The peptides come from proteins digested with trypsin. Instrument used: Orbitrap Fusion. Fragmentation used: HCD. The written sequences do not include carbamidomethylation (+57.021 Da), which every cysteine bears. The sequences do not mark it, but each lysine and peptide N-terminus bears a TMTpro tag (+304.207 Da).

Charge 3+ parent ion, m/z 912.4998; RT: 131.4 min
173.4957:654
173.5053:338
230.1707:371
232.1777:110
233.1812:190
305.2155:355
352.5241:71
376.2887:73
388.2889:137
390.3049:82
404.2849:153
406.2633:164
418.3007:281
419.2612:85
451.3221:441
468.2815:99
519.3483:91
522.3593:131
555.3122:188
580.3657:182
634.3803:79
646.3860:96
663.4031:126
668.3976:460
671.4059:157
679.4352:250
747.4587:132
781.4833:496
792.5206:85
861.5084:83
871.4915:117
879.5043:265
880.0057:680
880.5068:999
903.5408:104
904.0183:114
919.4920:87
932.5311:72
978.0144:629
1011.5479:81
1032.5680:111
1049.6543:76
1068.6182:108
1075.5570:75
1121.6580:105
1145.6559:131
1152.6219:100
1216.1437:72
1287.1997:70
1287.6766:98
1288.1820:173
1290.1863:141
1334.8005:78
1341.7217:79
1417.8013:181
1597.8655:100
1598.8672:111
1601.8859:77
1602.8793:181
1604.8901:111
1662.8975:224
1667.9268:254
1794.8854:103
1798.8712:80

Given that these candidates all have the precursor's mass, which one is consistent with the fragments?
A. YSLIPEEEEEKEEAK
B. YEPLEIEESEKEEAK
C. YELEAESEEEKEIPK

Selected: A, YSLIPEEEEEKEEAK. Totals of matched b and y ions: 8 for A, 4 for B and 2 for C.

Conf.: 0.99
Explained peaks: 305.22: cleaved tag, 451.32: y1, 468.28: b1, 522.36: y2, 555.31: b2, 634.38: y3-NH3, 668.40: b3, 671.41: y6^2, 781.48: b4, 978.01: y11^2